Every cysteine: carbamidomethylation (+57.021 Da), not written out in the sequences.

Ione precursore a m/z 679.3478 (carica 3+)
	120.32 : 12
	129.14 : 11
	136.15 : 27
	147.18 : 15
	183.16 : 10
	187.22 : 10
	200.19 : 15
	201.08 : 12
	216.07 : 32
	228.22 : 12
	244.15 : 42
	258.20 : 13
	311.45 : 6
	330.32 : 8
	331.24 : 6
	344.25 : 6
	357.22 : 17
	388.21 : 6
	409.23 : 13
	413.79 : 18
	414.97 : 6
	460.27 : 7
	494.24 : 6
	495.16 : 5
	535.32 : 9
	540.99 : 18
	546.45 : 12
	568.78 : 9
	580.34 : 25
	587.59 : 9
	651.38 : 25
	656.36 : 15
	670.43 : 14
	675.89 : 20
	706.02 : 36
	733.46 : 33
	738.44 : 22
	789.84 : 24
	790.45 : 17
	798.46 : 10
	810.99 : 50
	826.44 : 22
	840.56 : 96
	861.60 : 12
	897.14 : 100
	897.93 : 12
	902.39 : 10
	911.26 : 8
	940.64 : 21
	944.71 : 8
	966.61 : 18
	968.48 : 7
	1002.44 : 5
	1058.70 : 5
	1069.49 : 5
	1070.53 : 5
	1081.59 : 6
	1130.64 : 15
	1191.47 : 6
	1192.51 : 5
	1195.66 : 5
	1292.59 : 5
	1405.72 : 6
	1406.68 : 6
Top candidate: NEITIDTLSRDEFNLQK (99%)
Elemental formula: C87H142N24O32 | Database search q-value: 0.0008 | Source protein: ER membrane protein complex subunit 1 (emc1, A0A8M9PDY1) | Location: 489-505 | Protein's organism: Danio rerio | Stretches of unproven order: N1-E2, T7-L8, R10-N14, L15-Q16
Fragment annotation: 120.32 (imm F), 129.14 (y1-H2O), 147.18 (y1), 216.07 (a2), 244.15 (b2), 258.20 (y2-NH3), 357.22 (b3), 388.21 (y3), 494.24 (b9^2), 568.78 (y9^2), 675.89 (y11^2), 733.46 (y12^2), 789.84 (y13^2), 840.56 (y14^2), 897.14 (y15^2)

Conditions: Biological source: Danio rerio. The study characterises extracellular vesicles (exosomes) in zebrafish using CD63-pHluorin as a marker. EVs from cultured zebrafish fibroblasts were profiled first. Then EVs from dissociated 3 dpf embryos expressing CD63-pHluorin in the yolk syncytial layer were enriched by GFP-trap and compared with a background pull-down from non-expressing control embryos. Sample conditions: material: extracellular vesicles. enzyme=trypsin. Fragmentation by HCD; spectra measured on LTQ Orbitrap. MS2 resolution: low (0.5 m/z tolerance).